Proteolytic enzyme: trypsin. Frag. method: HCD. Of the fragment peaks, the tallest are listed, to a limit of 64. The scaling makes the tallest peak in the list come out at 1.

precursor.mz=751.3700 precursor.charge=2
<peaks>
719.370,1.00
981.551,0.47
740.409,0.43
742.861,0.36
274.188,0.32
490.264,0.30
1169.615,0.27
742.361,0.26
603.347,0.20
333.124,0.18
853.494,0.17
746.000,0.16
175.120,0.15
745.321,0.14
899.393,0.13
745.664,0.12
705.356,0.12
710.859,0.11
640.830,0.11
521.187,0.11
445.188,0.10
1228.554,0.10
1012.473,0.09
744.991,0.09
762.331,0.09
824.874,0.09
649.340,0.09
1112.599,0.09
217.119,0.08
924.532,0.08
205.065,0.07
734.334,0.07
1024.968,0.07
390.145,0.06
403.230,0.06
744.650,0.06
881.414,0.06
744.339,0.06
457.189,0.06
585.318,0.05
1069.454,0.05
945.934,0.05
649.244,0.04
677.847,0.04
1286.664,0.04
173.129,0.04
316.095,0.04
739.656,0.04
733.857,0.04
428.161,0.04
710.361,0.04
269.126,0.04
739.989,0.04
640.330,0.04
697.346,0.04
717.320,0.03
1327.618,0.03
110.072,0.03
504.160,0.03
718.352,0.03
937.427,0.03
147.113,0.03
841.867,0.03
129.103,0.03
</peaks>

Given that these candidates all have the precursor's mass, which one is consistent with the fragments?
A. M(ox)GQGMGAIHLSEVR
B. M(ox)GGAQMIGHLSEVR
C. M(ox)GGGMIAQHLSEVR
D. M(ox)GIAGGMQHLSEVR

The peptide is M(ox)GQGMGAIHLSEVR (A). The number of matched b and y ions is 23 for A, 17 for B, 14 for C and 14 for D.

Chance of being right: 99%
Ions assigned:
- immonium H, 110.07
- y1, 175.12
- b2, 205.07
- b3-CH4SO, 269.13
- y2, 274.19
- b3-NH3, 316.10
- b3, 333.12
- b4, 390.15
- y3, 403.23
- b5-CH4SO, 457.19
- y4, 490.26
- b5-NH3, 504.16
- b5, 521.19
- y5, 603.35
- y12-H2O++, 640.33
- y12-NH3++, 640.83
- b7, 649.24
- y12++, 649.34
- y13++, 677.85
- prec-CH4SO++, 719.37
- a8, 734.33
- y6, 740.41
- prec-H2O++, 742.36
- prec-NH3++, 742.86
- b8, 762.33
- y7, 853.49
- b9, 899.39
- y8, 924.53
- y9, 981.55
- b10, 1012.47
- y10, 1112.60
- y11, 1169.62
- b12, 1228.55
- b13, 1327.62